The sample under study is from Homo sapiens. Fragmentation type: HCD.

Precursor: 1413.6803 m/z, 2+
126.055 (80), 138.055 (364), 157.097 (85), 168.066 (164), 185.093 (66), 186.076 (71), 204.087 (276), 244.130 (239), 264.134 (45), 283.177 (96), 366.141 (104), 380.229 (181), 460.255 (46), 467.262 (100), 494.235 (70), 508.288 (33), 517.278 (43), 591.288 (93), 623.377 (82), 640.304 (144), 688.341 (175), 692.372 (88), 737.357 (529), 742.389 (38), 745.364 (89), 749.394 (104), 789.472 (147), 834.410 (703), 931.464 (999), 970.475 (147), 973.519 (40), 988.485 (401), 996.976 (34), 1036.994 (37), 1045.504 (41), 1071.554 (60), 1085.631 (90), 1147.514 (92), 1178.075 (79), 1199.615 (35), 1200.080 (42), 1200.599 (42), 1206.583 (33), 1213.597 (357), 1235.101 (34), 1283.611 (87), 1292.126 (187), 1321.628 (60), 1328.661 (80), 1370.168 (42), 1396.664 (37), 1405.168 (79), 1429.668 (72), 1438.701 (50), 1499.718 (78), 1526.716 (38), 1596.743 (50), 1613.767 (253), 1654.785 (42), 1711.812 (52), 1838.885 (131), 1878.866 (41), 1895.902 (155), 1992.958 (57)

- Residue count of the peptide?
  The peptide has 29 residues.

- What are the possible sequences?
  {"SPPGKPQGPPQQEGNNPQGPPPPAGGNPQ": 0.99}

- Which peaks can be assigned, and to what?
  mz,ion
931.464,y10
834.410,y9
737.357,y8
988.485,y11
1213.597,y13
1613.767,b16
244.130,y2
1292.126,b27²⁺
380.229,PPGK internal
1895.902,b19
640.304,y7
1838.885,b18
749.394,b8
467.262,b5
283.177,PGK internal
692.372,b7
1283.611,b27-NH3²⁺
157.097,a2
1328.661,b13
1178.075,b24²⁺
1405.168,precursor-NH3²⁺
1499.718,b15
494.235,PPAGGN internal
185.093,b2
1071.554,b11
1321.628,y27²⁺
1992.958,b20
1596.743,b16-NH3
460.255,PPPPA internal
264.134,b3-H2O
517.278,PPPPAG internal
1370.168,y28²⁺
1045.504,b21²⁺
1878.866,b19-NH3
1036.994,b21-NH3²⁺
1199.615,b12
996.976,b20²⁺
1235.101,b26²⁺
1206.583,b25²⁺
508.288,PGKPQ internal